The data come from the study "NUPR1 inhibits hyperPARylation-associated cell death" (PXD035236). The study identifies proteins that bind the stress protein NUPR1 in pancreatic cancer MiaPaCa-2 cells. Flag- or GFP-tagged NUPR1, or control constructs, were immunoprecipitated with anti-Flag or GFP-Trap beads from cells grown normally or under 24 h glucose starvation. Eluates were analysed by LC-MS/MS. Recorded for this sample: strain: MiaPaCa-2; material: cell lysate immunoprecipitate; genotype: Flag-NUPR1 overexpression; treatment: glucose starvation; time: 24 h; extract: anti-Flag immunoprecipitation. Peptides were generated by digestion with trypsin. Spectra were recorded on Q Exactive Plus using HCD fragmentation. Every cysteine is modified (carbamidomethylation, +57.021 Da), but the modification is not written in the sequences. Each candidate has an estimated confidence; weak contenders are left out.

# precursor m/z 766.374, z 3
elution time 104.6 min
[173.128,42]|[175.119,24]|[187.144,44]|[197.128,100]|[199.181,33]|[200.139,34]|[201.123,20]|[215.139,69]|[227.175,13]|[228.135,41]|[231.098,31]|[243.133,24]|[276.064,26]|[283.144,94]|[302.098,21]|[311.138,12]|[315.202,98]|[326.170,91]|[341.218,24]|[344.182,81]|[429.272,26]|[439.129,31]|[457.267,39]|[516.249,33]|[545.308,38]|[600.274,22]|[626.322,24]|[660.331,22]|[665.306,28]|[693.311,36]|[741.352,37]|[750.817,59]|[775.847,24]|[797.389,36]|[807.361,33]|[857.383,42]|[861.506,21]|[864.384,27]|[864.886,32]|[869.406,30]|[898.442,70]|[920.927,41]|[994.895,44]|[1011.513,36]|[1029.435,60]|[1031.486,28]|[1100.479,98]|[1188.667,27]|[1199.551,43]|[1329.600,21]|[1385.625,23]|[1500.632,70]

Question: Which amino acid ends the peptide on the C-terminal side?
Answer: That is lysine (K).

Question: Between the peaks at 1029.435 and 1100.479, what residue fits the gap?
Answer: The residue matching the gap of 71.044 is alanine (A), residue mass 71.037.

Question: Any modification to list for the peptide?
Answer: Reportable modification: yes; deamidation on N8.

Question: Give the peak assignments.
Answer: y(3) (315.202), y(6) (626.322), y(7) (741.352), y(8) (869.406), y(9) (1029.435), y(10) (1100.479), y(11) (1199.551), y(11)^2 (600.274), y(13) (1385.625), y(13)^2 (693.311), y(14) (1500.632), y(14)^2 (750.817), y(15)^2 (807.361), y(16)^2 (864.384), y(17)^2 (920.927), b(2) (215.139), b(3) (344.182), b(4) (457.267), y(2)-18 (200.139), y(2)-17 (201.123), b(2)-18 (197.128), b(3)-18 (326.170), b(19)-18^2 (1031.486), a(2) (187.144), a(4) (429.272), internal-IL-28 (199.181), internal-IL (227.175), internal-LN (228.135), internal-TE (231.098), internal-EI (243.133), internal-N[Deamidated]GE (302.098), internal-ILN (341.218), y(16)^2 iso1 (864.886)

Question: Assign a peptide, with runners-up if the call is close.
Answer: LTEILNLN[Deamidated]GEVACQDSSHPAK (almost certain, 99%)

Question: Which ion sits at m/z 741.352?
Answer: Peak m/z 741.352 -> y(7): the last 7 residues (DSSHPAK), charge 1+.

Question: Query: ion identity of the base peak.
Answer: It is b(2)-18 at m/z 197.128: the first 2 residues (LT), charge 1+ after loss of water.

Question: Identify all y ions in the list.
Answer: y3, y6, y7, y8, y9, y10, y11, y13, y14, y15, y16 and y17.

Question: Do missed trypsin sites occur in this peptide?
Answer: None present.